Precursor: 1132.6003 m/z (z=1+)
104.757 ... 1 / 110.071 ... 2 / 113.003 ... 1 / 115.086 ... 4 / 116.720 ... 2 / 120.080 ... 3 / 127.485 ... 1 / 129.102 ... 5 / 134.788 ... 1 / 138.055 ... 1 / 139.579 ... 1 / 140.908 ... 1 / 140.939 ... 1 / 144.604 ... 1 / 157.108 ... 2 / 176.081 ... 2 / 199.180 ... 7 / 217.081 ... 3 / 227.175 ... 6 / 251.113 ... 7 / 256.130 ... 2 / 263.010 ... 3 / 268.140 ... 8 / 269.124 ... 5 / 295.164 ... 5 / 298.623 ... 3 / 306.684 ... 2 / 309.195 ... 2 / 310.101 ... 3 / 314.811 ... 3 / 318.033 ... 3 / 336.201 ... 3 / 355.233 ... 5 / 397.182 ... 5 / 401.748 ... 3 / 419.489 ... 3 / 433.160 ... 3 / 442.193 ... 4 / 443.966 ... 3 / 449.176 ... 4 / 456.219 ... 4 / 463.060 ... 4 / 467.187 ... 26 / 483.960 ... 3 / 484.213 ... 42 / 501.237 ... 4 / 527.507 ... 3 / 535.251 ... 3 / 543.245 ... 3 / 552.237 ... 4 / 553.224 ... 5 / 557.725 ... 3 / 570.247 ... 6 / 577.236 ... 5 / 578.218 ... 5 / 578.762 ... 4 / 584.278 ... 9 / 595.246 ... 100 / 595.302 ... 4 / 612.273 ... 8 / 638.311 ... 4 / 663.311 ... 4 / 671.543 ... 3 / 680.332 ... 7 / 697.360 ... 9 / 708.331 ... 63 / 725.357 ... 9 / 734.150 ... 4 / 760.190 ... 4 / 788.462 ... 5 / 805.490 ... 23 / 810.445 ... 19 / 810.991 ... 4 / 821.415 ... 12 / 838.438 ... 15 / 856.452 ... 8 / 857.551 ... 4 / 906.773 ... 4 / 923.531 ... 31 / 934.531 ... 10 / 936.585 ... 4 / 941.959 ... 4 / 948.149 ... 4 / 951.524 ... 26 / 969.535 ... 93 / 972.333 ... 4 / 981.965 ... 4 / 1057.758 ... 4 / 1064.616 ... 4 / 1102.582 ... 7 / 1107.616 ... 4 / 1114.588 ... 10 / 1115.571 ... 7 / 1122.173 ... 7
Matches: {"[Gln->pyro-Glu]-QSERQLLLY": "99%"}
Formula: C51H81N13O16
Matched intensity: 57%
Backbone bonds with an ion: 7 of 8
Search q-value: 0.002
Source protein: Coronin-7 (CORO7, P57737)
Residues: 704-712
Taxon: Homo sapiens
Neutral mass: 1131.593 Da
Fragment ions: 199.180 (LL-CO internal) | 217.081 (SE internal) | 227.175 (LL internal) | 295.164 (y2) | 355.233 (QLL internal) | 456.219 (a4) | 467.187 (b4-NH3) | 484.213 (b4) | 501.237 (SERQ internal) | 584.278 (a5) | 595.246 (b5-NH3) | 612.273 (b5) | 697.360 (a6) | 708.331 (b6-NH3) | 725.357 (b6) | 788.462 (y6-NH3) | 805.490 (y6) | 810.445 (a7) | 821.415 (b7-NH3) | 838.438 (b7) | 923.531 (a8) | 934.531 (y7) | 951.524 (b8) | 1114.588 (p-H2O) | 1115.571 (p-NH3)

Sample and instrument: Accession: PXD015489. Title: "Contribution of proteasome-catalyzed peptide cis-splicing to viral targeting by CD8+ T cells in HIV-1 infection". Organism: Homo sapiens. Experimental condition: strain: C8166; material: T cell line cells; treatment: uninfected; extract: HLA class I-bound peptides (W6/32 immunoprecipitation). The peptides were measured without protease digestion. The measurements were made on Orbitrap Fusion Lumos.